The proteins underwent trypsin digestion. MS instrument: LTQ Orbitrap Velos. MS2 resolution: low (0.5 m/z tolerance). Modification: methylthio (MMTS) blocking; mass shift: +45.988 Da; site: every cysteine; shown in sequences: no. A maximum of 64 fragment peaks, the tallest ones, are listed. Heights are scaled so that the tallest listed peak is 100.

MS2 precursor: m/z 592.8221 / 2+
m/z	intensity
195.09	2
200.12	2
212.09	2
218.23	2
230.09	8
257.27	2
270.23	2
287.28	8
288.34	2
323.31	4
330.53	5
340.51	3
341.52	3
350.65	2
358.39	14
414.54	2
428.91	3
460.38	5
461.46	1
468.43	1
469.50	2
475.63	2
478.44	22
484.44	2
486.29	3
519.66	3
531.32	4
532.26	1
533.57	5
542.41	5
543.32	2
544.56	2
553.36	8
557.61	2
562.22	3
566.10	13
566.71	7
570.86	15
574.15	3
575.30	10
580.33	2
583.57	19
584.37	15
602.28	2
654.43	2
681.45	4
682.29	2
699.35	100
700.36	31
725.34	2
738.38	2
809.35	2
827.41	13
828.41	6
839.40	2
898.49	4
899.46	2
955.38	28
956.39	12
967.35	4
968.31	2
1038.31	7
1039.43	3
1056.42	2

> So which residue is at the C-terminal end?
K, lysine.

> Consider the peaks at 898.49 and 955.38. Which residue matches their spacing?
The gap comes to 56.89. The residue that fits is glycine (G), residue mass 57.02.

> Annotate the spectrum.
460.38 is y5; 531.32 is y6; 602.28 is y7; 699.35 is y8; 827.41 is y9; 898.49 is y10; 955.38 is y11; 478.44 is y11++; 542.41 is y12++; 230.09 is b2; 287.28 is b3; 358.39 is b4; 486.29 is b5; 725.34 is b8; 967.35 is b11; 212.09 is b2-H2O; 566.10 is b6-NH3; 461.46 is y5 13C; 532.26 is y6 13C; 700.36 is y8 13C; 828.41 is y9 13C; 899.46 is y10 13C; 956.39 is y11 13C; 968.31 is b11 13C

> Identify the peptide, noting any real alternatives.
1) TQGAKPAAGGQAK (0.99)

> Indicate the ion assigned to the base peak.
Peak at m/z 699.35, assigned y8: the last 8 residues (PAAGGQAK), charge 1+.

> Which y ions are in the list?
y5, y6, y7, y8, y9, y10, y11 and y12.

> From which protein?
Uncharacterized protein (BEMITA_LOCUS6289, A0A9P0ABS0), residues 466 to 478.